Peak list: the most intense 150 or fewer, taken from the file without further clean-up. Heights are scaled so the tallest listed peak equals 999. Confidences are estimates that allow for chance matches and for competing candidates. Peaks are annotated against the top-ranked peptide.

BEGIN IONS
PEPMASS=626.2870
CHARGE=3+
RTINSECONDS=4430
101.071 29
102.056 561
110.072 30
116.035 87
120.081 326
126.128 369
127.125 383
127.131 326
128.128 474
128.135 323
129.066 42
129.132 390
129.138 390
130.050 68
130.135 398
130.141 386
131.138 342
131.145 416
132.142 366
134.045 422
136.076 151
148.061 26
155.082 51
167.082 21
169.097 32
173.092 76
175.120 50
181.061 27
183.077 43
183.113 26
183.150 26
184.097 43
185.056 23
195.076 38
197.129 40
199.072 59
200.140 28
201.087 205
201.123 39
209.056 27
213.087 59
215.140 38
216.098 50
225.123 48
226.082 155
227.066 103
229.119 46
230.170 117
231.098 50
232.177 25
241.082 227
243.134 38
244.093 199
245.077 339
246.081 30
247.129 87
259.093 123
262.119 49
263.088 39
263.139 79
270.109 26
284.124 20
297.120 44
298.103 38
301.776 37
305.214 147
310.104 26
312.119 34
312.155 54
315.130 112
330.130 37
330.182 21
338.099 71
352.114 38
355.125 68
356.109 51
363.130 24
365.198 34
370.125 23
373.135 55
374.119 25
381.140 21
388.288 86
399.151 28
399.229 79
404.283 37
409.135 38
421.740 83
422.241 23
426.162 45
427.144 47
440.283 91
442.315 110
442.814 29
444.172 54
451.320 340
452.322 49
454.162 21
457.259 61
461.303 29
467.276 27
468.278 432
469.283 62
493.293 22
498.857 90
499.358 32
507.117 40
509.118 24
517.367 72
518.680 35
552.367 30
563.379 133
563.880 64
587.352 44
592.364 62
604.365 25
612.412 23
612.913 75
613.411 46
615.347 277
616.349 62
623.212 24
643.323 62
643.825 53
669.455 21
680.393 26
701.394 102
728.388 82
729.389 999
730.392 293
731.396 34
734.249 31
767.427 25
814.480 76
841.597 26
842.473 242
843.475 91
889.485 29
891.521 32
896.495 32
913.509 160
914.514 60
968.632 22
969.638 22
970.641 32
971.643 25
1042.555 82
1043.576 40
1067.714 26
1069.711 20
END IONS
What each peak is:
E immonium	102.056
y1-H2O+	116.035
F immonium	120.081
reporter	126.128
reporter	127.125
reporter	127.131
reporter	128.128
reporter	128.135
reporter	129.132
reporter	129.138
reporter	130.135
reporter	130.141
reporter	131.138
reporter	131.145
reporter	132.142
Y immonium	136.076
y2-H2O+	245.077
y2-H2O+ iso1	246.081
y2+	263.088
internal AEN-H2O	297.120
tag ion	305.214
internal EAE-H2O	312.119
internal AEN	315.130
internal EAE	330.130
internal ENE-H2O	355.125
internal ENE	373.135
y3-H2O+	374.119
a1+	440.283
internal AENE	444.172
b1+	468.278
b1+ iso1	469.283
a2+	587.352
b2+	615.347
b2+ iso1	616.349
a3+	701.394
b3+	729.389
b3+ iso1	730.392
b3+ iso2	731.396
a4+	814.480
b4+	842.473
b4+ iso1	843.475
b5+	913.509
b5+ iso1	914.514
b6+	1042.555
Call: (+304.21)-YFNIAENEAEEED 99%
Calculated mass: 1875.8335 Da; Precursor mass error: +3.0 ppm; Intensity explained: 62%; Bonds covered: 7 of 12; From protein: Large ribosomal subunit protein eL22y (RPL22C, Q9FE58); Position in protein: 112-124; Taxon: Arabidopsis thaliana; Neutral mass: 1875.839 Da; Residues the ladder does not order: N7-E11, E12-D13

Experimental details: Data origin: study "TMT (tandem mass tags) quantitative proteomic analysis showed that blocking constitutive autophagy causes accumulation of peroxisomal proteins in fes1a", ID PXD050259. The sample is from Arabidopsis thaliana. Sample conditions: material: seedlings; medium: MS solid medium. Cleaved with trypsin. Instrument: Q Exactive HF (fragmentation by HCD).